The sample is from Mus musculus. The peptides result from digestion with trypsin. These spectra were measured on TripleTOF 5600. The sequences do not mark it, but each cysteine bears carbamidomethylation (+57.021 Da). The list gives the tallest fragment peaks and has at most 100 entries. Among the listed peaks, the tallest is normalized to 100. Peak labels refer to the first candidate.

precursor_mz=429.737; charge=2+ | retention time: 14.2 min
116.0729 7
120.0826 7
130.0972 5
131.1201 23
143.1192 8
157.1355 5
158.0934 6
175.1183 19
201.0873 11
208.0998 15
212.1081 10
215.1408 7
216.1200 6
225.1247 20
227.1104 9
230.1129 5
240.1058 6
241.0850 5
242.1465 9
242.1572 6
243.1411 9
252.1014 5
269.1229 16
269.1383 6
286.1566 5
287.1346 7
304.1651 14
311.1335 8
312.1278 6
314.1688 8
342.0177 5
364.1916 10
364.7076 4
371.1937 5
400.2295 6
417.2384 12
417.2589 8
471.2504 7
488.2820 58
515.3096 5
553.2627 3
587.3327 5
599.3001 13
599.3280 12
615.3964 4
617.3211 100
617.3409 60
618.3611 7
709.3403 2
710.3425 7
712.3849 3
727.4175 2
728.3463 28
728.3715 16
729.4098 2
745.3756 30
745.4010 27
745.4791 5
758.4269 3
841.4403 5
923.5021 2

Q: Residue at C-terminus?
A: Arginine [R].

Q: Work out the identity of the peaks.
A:
175.1183,y1 +R
304.1651,y2 +E
417.2384,y3 +L
488.2820,y4 +A
617.3211,y5 +E
745.3756,y6 +Q
242.1465,b2 +LQ
371.1937,b3 +E
158.0934,y1-NH3
286.1566,y2-H2O
287.1346,y2-NH3
471.2504,y4-NH3
599.3001,y5-H2O
728.3463,y6-NH3
364.1916,y6-H2O^2+
225.1247,b2-NH3
201.0873,internal-EA
314.1688,internal-EAL

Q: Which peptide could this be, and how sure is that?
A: LQEALER
Assignment confidence: 99%

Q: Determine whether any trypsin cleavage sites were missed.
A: It has none.

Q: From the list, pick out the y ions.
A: y1, y2, y3, y4, y5 and y6.

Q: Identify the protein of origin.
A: Caldesmon 1 (Cald1, E9QA15), residues 111 to 117.